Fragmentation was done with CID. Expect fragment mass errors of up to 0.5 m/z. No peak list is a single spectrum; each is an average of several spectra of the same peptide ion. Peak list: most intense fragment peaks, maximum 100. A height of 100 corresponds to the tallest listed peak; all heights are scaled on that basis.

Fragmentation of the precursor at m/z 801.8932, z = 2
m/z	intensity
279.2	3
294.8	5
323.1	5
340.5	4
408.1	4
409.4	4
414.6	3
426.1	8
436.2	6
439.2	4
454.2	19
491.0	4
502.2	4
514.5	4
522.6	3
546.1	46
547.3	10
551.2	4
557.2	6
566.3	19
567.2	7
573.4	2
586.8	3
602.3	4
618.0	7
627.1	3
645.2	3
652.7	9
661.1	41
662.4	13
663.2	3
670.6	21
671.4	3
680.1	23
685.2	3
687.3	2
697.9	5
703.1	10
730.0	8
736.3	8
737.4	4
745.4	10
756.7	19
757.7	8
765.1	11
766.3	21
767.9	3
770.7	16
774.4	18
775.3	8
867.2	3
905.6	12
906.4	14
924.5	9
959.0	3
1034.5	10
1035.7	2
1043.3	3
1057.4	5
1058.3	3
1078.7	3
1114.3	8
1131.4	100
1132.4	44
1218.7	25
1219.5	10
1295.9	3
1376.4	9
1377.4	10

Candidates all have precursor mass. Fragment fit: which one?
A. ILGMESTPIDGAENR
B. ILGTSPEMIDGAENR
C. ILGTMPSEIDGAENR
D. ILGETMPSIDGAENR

The answer is ILGTSPEMIDGAENR, option B. Count of matched b and y ions: 8 for A, 13 for B, 8 for C and 9 for D.

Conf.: secure, 99%
Assignments: 454.2 b5-H2O; 546.1 y5; 551.2 b6-H2O; 566.3 y10^2; 661.1 y6; 745.4 y14^2; 774.4 y7; 775.3 y7 M+1; 905.6 y8; 924.5 b9-H2O; 1034.5 y9; 1035.7 y9 M+1; 1057.4 b10; 1058.3 b10 M+1; 1131.4 y10; 1132.4 y10 M+1; 1218.7 y11; 1219.5 y11 M+1; 1376.4 y13